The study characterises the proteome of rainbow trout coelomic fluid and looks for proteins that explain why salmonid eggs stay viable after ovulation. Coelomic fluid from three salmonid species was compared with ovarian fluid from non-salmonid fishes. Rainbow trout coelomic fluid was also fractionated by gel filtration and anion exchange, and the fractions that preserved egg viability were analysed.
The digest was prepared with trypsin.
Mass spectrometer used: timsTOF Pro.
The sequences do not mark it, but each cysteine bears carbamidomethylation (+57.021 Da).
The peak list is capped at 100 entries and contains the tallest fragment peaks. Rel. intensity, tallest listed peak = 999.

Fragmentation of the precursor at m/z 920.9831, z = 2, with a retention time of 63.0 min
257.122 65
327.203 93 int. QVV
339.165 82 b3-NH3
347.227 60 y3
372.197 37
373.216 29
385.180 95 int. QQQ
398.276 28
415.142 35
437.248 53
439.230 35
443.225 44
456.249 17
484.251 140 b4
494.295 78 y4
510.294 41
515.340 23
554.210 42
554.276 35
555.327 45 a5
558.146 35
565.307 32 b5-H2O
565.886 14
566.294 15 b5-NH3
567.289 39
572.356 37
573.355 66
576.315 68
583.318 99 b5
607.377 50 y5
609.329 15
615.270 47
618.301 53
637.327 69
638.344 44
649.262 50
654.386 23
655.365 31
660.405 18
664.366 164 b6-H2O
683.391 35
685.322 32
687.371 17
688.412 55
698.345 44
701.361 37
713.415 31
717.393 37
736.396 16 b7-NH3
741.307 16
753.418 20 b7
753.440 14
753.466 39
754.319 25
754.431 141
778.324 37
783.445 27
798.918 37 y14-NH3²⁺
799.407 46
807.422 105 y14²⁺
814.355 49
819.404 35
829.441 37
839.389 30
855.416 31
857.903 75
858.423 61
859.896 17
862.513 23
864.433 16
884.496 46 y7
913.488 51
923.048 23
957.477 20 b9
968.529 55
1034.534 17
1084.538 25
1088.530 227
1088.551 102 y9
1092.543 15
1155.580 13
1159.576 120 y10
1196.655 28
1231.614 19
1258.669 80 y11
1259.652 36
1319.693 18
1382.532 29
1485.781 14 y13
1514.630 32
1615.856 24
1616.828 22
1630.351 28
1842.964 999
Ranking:
#1 VQQQVVAGM[Oxidation]NYIFTVK	0.99
PTMs: oxidation on M9 | Formula: C83H133N21O24S | Error: -2.0 ppm | Share of listed intensity explained: 29% | Cleavages seen: 10 of 15 | Observed mass: 1839.952 Da | Order not shown by the fragments: V1-Q2, G8-M9, N10-Y11, T14-K16